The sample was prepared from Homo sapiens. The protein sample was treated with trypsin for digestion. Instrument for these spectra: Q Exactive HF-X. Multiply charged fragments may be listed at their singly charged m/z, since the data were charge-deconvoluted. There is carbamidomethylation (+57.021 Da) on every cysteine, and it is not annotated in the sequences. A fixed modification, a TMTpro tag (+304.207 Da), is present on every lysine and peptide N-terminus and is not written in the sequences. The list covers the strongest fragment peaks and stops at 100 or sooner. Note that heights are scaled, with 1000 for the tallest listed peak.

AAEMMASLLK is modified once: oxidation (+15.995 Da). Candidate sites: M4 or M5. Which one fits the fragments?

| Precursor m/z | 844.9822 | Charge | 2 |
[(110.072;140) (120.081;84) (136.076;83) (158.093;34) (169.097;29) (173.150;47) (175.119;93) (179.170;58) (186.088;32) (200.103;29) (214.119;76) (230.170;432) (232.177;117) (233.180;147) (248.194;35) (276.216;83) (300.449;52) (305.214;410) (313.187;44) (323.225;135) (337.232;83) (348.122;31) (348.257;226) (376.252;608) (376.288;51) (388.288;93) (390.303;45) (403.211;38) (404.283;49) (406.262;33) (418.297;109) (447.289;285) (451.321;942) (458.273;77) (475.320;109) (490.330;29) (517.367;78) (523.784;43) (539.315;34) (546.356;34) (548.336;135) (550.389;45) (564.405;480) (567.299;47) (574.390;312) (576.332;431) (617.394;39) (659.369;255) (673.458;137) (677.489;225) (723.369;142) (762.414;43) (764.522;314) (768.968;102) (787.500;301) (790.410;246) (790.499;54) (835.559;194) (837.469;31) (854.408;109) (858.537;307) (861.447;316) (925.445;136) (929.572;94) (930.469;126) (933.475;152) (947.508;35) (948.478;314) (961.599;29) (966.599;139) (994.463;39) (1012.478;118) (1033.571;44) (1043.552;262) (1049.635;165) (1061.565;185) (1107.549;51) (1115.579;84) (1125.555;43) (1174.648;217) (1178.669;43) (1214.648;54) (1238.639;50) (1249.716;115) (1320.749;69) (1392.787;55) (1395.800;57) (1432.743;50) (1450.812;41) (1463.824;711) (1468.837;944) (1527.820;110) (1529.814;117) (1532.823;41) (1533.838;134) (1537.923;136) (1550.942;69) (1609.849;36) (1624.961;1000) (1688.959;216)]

It is on M4, making the peptide AAEM(+15.99)MASLLK. The ions b4 at 723.369 and y6 at 966.599 fit M4 and not M5.

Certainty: very strong
Labelled peaks: 305.214 is whole tag, 348.122 is int AEM(+15.99), 348.257 is a1, 376.252 is b1, 447.289 is b2, 451.321 is y1, 548.336 is a3, 564.405 is y2, 576.332 is b3, 659.369 is b4-CH4SO, 677.489 is y3, 723.369 is b4, 764.522 is y4, 790.410 is b5-CH4SO, 835.559 is y5, 854.408 is b5, 861.447 is b6-CH4SO, 925.445 is b6, 948.478 is b7-CH4SO, 966.599 is y6, 994.463 is b7-H2O, 1012.478 is b7, 1049.635 is y7-CH4SO, 1061.565 is b8-CH4SO, 1107.549 is b8-H2O, 1125.555 is b8, 1174.648 is b9-CH4SO, 1238.639 is b9, 1249.716 is y9-CH4SO, 1688.959 is parent